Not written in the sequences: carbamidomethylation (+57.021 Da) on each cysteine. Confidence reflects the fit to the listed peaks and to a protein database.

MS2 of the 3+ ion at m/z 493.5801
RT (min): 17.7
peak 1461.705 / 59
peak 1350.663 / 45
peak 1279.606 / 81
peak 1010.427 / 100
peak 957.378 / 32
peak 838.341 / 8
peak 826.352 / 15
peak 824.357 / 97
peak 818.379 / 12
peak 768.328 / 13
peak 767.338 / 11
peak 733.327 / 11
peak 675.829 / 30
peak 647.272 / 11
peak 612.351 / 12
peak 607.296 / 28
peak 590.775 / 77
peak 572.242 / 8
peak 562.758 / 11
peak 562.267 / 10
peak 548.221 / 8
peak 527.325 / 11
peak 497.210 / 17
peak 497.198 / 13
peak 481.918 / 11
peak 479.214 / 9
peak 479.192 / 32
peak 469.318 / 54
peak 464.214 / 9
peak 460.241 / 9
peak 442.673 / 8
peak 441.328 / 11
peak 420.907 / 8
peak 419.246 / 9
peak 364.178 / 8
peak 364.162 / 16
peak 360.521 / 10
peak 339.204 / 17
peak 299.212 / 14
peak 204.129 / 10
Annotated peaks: 364.162 -> y3 +CGK; 479.192 -> y4 +D; 607.296 -> y5 +K; 767.338 -> y6 +C; 824.357 -> y7 +G; 1010.427 -> y8 +W; 562.267 -> y9^2+ +I; 590.775 -> y10^2+ +G; 1279.606 -> y11 +V; 1350.663 -> y12 +A; 675.829 -> y12^2+; 299.212 -> b3 +KAV; 469.318 -> b5 +GI; 497.198 -> y8-NH3^2+; 339.204 -> b4-NH3
First choice: KAVGIWGCKDCGK (confidence 99%)
Modified residues: only the fixed ones
Molecular formula: C63H103N19O18S2
Monoisotopic mass: 1477.7170 Da
Precursor error: +1.0 ppm
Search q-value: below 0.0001
Observed mass: 1477.718 Da
Stretches of unproven order: C11-K13

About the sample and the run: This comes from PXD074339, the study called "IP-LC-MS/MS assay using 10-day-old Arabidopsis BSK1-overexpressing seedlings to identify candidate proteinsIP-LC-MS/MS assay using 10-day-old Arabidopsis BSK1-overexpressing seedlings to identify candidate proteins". Sample from Arabidopsis thaliana. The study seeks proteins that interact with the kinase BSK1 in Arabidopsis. Conditions of this sample: material: seedlings; time: 10 days; extract: anti-GFP immunoprecipitation. Proteins were cut into peptides with trypsin. Fragment spectra were generated by CID and measured on timsTOF Pro.